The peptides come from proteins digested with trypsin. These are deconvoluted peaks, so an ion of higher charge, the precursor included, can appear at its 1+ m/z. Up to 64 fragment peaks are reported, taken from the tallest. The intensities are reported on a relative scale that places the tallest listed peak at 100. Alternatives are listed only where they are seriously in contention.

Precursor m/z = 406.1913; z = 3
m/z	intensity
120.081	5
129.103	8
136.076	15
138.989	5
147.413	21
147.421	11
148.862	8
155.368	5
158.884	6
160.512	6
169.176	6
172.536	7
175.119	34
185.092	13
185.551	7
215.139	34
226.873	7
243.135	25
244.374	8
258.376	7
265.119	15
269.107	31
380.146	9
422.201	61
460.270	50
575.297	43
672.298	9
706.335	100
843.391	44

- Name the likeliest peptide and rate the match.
  LEMHMDWVR (confidence 0.99)

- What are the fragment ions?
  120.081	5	none
129.103	8	none
136.076	15	none
138.989	5	none
147.413	21	none
147.421	11	none
148.862	8	none
155.368	5	none
158.884	6	none
160.512	6	none
169.176	6	none
172.536	7	none
175.119	34	y1
185.092	13	none
185.551	7	none
215.139	34	a2
226.873	7	none
243.135	25	b2
244.374	8	none
258.376	7	none
265.119	15	none
269.107	31	MH internal
380.146	9	none
422.201	61	y6++
460.270	50	y3
575.297	43	y4
672.298	9	none
706.335	100	y5
843.391	44	y6